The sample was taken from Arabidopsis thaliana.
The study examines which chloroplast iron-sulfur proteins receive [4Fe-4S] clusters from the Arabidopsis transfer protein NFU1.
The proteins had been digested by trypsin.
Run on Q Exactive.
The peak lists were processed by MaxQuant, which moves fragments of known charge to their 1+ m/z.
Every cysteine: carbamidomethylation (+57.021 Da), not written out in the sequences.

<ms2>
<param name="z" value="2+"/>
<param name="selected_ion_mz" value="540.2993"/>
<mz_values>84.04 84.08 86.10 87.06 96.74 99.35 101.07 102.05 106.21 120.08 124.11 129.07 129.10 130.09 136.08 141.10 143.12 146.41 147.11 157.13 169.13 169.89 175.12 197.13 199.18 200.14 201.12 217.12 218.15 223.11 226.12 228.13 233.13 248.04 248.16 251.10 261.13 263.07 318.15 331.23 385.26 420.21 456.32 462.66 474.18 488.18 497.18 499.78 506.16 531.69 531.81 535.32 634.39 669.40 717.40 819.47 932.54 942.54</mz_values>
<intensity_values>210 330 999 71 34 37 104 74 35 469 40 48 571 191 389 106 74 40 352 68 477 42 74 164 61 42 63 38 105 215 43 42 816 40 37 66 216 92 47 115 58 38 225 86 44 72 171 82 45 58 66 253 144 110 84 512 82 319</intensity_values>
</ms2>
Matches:
1) M[+15.9949]LGQVGFLAK (confidence 99%)
Mods: oxidation on M1; Formula: C49H82N12O13S; Intensity explained: 61%; Cleavages seen: 7 of 9; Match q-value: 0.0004; Protein: Aspartokinase 1, chloroplastic (AK1, Q9LYU8); Protein positions: 410-419; Measured neutral mass: 1078.584 Da; Order taken from the database: M1-L2, G6-F7
Annotation:
147.11 → y(1)
218.15 → y(2)
331.23 → y(3)
535.32 → y(5)
634.39 → y(6)
819.47 → y(8)
261.13 → b(2)
318.15 → b(3)
129.10 → y(1)-H2O
130.09 → y(1)-NH3
200.14 → y(2)-H2O
201.12 → y(2)-NH3
197.13 → b(2)-CH4SO
233.13 → a(2)
228.13 → internal-QV
84.04 → immonium Q-NH3
84.08 → immonium K-NH3
86.10 → immonium L/I
101.07 → immonium Q
120.08 → immonium F